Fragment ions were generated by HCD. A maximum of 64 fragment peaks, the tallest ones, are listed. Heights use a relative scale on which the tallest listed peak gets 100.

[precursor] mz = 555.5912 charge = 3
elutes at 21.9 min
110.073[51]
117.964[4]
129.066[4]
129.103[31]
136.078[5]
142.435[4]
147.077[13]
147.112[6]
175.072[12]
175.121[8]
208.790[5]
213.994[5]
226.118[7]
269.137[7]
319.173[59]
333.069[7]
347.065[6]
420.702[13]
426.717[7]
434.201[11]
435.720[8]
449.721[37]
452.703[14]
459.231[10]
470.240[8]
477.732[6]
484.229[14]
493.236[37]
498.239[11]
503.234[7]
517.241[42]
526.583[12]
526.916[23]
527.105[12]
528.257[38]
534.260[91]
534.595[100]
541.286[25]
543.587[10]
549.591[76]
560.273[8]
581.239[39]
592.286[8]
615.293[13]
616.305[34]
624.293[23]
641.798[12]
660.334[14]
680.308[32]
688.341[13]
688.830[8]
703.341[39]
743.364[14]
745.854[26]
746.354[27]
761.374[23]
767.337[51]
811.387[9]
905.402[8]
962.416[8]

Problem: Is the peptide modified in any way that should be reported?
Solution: Yes. On the peptide: oxidation on M11.

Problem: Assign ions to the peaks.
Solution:
| m/z | ion |
|---|---|
| 175.121 | y_1 +R |
| 319.173 | y_3 +SG |
| 434.201 | y_4 +D |
| 581.239 | y_5 +M[Oxidation] |
| 680.308 | y_6 +V |
| 767.337 | y_7 +S |
| 452.703 | y_8²⁺ +H |
| 503.234 | y_9²⁺ +T |
| 624.293 | y_11²⁺ +EI |
| 688.341 | y_12²⁺ +K |
| 459.231 | y_12³⁺ |
| 745.854 | y_13²⁺ +D |
| 526.583 | y_14³⁺ +S |
| 175.072 | b_2 +SS |
| 761.374 | b_7 |
| 449.721 | b_8²⁺ +H |
| 493.236 | b_9²⁺ +S |
| 517.241 | y_5-CH4SO |
| 616.305 | y_6-CH4SO |
| 703.341 | y_7-CH4SO |
| 420.702 | y_8-CH4SO²⁺ |
| 615.293 | y_11-H2O²⁺ |
| 743.364 | b_7-H2O |
| 484.229 | b_9-H2O²⁺ |
| 534.260 | b_10-NH3²⁺ |
| 147.077 | a_2 |
| 549.591 | precursor-H2O³⁺ |
| 110.073 | H immonium |
| 526.916 | y_14³⁺ 13C |
| 746.354 | y_13²⁺ 13C |

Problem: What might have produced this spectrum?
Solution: {"SSDKEITHSVM[Oxidation]DSGR": 0.99}